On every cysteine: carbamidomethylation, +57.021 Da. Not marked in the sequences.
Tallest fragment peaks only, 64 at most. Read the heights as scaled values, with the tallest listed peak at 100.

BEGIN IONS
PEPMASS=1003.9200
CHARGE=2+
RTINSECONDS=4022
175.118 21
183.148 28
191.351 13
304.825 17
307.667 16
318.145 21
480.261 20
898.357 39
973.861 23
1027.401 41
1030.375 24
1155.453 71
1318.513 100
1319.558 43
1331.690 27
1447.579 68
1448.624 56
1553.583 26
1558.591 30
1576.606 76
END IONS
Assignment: YGPLEEYQECEEAAYR
Probability correct: 0.99
Modified residues: only the fixed ones
Elemental formula: C87H123N21O32S
Monoisotopic mass: 2005.8364 Da
Mass error: -5.4 ppm
Explained intensity: 64%
Taxon: Saccharomyces cerevisiae
Order not fixed by the main ion series: Y1-P3, C10-E12, A13-Y15
Peak identities:
ion	m/z
y1	175.118
y4	480.261
y7	898.357
y8	1027.401
y9	1155.453
y10	1318.513
y11	1447.579
y12	1576.606
b3	318.145
y12-H2O	1558.591

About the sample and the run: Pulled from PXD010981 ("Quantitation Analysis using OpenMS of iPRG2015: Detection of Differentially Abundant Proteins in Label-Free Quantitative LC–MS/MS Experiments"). Species: Saccharomyces cerevisiae. The protease used was trypsin. Peptides were fragmented with HCD and the spectra were recorded on Q Exactive.